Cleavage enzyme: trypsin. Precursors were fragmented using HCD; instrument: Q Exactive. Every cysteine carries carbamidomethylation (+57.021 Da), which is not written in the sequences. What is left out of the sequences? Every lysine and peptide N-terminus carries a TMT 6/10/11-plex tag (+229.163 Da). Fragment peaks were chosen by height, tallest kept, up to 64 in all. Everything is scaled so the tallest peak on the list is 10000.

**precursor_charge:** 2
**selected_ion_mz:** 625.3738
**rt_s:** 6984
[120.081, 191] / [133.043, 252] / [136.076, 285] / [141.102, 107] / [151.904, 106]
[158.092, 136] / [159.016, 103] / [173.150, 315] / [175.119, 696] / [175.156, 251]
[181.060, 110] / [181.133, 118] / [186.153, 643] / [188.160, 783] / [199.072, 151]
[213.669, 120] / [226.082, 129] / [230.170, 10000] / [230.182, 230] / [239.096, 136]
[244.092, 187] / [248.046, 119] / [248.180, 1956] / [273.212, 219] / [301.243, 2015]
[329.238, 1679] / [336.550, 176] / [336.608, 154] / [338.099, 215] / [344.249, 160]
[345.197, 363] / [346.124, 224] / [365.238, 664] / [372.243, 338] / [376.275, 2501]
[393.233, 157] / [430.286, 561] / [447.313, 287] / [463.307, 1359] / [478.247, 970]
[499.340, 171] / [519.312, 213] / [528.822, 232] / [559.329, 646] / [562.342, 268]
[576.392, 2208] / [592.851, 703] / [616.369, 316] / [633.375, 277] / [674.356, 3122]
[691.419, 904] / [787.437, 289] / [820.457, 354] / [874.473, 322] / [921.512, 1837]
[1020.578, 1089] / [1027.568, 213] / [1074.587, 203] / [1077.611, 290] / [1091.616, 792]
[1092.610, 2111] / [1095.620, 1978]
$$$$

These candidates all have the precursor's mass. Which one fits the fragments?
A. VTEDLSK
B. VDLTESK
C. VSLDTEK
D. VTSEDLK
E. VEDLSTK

Candidate A: VTEDLSK. The counts of b and y ions that match are 12 for A, 6 for B, 4 for C, 6 for D and 4 for E.

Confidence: very strong
Annotated peaks: 230.17 -> whole tag, 301.24 -> a1, 329.24 -> b1, 346.12 -> int TED, 376.28 -> y1, 430.29 -> b2, 463.31 -> y2, 559.33 -> b3, 576.39 -> y3, 616.37 -> parent-H2O²⁺, 674.36 -> b4, 691.42 -> y4, 787.44 -> b5, 820.46 -> y5, 874.47 -> b6, 921.51 -> y6